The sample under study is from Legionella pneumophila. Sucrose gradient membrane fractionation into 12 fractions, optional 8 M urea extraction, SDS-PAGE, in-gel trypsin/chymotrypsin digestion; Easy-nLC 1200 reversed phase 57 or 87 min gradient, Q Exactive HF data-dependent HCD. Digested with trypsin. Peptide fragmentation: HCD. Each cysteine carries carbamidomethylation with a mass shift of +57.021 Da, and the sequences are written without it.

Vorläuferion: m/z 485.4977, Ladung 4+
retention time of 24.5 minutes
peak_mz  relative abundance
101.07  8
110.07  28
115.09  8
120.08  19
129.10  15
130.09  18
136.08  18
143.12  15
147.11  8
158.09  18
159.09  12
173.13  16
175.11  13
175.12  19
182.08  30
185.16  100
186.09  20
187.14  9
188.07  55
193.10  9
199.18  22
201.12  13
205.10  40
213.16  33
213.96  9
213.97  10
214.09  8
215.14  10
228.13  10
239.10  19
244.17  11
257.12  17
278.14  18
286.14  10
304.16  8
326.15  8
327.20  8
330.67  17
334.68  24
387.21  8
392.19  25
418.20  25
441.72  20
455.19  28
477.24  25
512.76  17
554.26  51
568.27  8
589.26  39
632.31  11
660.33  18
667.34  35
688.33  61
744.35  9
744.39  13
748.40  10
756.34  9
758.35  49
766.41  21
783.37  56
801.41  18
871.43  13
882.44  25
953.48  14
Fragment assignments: y1 175.12; y2 304.16; y3 418.20; y4(2+) 278.14; y5(2+) 334.68; y6 783.37; y6(2+) 392.19; y7 882.44; y7(2+) 441.72; y8 953.48; y8(2+) 477.24; y9(2+) 512.76; b5 589.26; b6 688.33; b7 801.41; y1-NH3 158.09; y12-NH3(2+) 667.34; a2 175.11; a6 660.33; internal NAA 257.12; internal AVD 286.14; internal VLN 327.20; immonium H 110.07
Candidate: TTDRDVLNAAVDLHNER (0.99)
Modified residues: none
Elemental formula: C79H131N27O30
Monoisotopic mass: 1937.9555 Da
Precursor mass error: +3.2 ppm
Explained intensity: 41%
Bond coverage: 12 of 16
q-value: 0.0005
Order not fixed by the main ion series: T1-D5